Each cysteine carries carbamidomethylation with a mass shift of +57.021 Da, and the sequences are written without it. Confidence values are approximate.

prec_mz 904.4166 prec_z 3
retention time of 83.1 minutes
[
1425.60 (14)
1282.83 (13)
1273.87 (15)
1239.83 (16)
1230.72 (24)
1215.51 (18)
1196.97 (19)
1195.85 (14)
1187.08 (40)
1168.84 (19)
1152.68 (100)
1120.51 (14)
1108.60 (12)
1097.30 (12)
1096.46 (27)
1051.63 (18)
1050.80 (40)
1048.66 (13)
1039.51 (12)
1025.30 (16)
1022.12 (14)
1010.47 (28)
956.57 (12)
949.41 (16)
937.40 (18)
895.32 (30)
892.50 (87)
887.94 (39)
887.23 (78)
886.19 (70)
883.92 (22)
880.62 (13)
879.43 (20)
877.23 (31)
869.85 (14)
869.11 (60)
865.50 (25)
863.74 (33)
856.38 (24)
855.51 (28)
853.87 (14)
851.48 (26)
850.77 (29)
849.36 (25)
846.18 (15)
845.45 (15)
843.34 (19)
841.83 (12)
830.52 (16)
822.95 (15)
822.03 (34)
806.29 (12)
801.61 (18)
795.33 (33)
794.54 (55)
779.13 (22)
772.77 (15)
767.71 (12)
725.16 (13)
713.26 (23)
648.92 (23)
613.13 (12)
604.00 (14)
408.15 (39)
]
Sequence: VPGLEDDNGQEAAEYLSECLLSSSK
Estimated probability: 90%
Modifications: only the fixed ones; Monoisotopic mass: 2710.2280 Da; Mass error: -0.0 ppm; Explained intensity: 39%; Bond coverage: 13 of 24; Measured neutral mass: 2710.228 Da; Order not shown by the fragments: V1-E5, D7-Q10, E11-A12, Y15-L16, S24-K25
Identified fragments:
  408.15 y4
  794.54 y7
  1010.47 y9
  1050.80 y19^2+
  1108.60 y20^2+
  1025.30 b10
  613.13 b12^2+
  648.92 b13^2+
  1425.60 b14
  713.26 b14^2+
  851.48 b16^2+
  895.32 b17^2+
  1039.51 b19^2+
  1096.46 b20^2+
  1152.68 b21^2+
  1239.83 b23^2+
  879.43 b9-18
  886.19 b17-18^2+
  1187.08 b22-18^2+
  1230.72 b23-18^2+
  880.62 b9-18 13C

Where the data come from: The enzyme used for digestion was trypsin. The peptide ions were fragmented by CID. MS2 resolution: low (0.5 m/z tolerance).